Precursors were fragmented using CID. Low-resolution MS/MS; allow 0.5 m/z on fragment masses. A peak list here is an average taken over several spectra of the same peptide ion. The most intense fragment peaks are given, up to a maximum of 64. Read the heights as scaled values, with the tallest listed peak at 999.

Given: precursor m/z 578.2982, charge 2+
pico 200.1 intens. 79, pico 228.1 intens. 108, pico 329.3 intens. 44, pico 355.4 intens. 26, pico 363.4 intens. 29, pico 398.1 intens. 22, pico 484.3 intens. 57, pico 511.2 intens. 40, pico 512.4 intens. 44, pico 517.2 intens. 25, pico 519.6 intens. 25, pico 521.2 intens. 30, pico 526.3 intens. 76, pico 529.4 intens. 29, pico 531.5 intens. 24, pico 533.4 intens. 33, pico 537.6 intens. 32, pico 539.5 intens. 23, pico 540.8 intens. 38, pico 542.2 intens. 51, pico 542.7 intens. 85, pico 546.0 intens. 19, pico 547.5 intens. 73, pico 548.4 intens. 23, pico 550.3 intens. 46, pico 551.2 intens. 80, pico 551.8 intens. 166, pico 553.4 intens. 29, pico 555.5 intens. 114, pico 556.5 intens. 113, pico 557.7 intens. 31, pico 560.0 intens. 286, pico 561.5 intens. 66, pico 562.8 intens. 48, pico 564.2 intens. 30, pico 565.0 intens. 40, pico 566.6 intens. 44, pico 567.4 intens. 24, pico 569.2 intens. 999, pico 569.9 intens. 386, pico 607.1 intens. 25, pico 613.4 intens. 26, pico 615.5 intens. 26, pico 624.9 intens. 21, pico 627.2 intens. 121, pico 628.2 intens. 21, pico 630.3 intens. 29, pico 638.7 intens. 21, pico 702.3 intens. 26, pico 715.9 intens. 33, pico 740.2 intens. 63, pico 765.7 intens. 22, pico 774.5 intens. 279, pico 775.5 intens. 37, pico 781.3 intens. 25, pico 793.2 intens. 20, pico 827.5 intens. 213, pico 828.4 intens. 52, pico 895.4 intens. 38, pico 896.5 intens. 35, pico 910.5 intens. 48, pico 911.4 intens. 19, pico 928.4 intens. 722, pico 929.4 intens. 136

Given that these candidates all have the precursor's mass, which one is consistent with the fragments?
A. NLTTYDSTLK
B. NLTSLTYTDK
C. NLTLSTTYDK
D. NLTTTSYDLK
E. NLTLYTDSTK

B - NLTSLTYTDK.

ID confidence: confident, 99%
Explained peaks:
m/z 200.1: a2
m/z 228.1: b2
m/z 398.1: b4-H2O
m/z 511.2: b5-H2O
m/z 526.3: y4
m/z 529.4: b5
m/z 569.2: p-H2O++
m/z 627.2: y5
m/z 628.2: y5 13C
m/z 630.3: b6
m/z 827.5: y7
m/z 828.4: y7 13C
m/z 910.5: y8-H2O
m/z 928.4: y8
m/z 929.4: y8 13C